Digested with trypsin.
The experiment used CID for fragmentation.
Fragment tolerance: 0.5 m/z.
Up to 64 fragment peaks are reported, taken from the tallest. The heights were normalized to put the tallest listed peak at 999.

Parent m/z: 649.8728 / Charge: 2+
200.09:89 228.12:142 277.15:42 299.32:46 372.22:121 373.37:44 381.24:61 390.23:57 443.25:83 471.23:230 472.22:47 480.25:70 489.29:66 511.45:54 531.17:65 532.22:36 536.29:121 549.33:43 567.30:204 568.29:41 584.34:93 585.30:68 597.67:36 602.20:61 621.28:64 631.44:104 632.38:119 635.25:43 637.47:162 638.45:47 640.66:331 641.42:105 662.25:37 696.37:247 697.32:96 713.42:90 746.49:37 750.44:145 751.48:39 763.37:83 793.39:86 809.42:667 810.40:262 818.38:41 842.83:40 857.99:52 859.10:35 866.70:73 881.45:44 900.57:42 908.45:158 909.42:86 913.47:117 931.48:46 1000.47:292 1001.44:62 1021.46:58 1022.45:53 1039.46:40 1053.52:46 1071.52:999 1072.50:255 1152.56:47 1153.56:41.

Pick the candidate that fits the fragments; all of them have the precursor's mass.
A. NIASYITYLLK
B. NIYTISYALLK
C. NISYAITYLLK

Option A. b and y ions matched: 14 for A, 7 for B and 11 for C.

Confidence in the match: almost certain, 99%
Marked peaks:
- a_2, 200.09
- b_2, 228.12
- b_5-H2O, 531.17
- y_4, 536.29
- b_5, 549.33
- y_5, 637.47
- y_5 M+1, 638.45
- precursor-H2O^2, 640.66
- b_6, 662.25
- y_6, 750.44
- y_6 M+1, 751.48
- b_7, 763.37
- b_8-H2O, 908.45
- y_7, 913.47
- y_8, 1000.47
- y_8 M+1, 1001.44
- b_9-H2O, 1021.46
- b_9, 1039.46
- y_9-H2O, 1053.52
- y_9, 1071.52
- y_9 M+1, 1072.50
- b_10, 1152.56
- b_10 M+1, 1153.56